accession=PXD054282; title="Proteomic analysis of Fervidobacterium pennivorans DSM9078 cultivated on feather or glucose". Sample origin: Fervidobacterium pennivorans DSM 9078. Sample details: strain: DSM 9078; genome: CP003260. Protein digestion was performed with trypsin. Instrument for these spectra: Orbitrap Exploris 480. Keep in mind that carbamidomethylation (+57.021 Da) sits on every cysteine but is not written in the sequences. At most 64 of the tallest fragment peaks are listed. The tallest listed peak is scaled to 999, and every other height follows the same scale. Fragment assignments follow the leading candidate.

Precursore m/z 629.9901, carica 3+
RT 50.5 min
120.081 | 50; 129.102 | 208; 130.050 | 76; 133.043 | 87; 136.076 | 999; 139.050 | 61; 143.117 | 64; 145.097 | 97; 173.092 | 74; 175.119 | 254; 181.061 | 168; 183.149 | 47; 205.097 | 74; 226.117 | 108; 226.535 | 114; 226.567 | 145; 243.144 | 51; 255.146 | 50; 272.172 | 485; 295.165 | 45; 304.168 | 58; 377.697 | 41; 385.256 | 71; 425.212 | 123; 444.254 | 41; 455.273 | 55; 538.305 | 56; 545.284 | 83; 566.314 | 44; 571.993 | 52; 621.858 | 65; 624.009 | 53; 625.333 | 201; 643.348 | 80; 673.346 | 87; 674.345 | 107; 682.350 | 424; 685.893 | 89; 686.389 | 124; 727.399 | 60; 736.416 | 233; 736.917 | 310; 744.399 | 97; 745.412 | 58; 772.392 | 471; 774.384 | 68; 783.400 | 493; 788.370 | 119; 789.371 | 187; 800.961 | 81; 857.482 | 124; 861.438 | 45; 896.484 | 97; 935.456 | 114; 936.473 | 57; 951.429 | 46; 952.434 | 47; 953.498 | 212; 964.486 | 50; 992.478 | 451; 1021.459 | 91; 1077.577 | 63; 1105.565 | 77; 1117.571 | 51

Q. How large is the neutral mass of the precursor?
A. Multiplying (m/z − 1.00728) by 3 gives a neutral mass of 1886.948 Da.

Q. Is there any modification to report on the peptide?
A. None.

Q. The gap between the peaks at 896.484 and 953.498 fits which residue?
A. Observed 57.014, residue mass 57.021, matched to glycine (G).

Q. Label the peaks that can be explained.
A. 175.119 = y1, 425.212 = y3, 538.305 = y4, 625.333 = y5, 682.350 = y6, 783.400 = y7, 896.484 = y8, 953.498 = y9, 455.273 = b4, 643.348 = b6, 772.392 = b7, 935.456 = b8, 992.478 = b9, 1105.565 = b10, 304.168 = y5-H2O++, 936.473 = y9-NH3, 377.697 = b7-H2O++, 744.399 = a7, 964.486 = a9, 136.076 = immonium Y

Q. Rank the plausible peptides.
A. RIANSTEYGLTGSLYSR, probability 99%

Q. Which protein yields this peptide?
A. L-glutamate gamma-semialdehyde dehydrogenase (Ferpe_1995, H9UEV0), residues 444 to 460.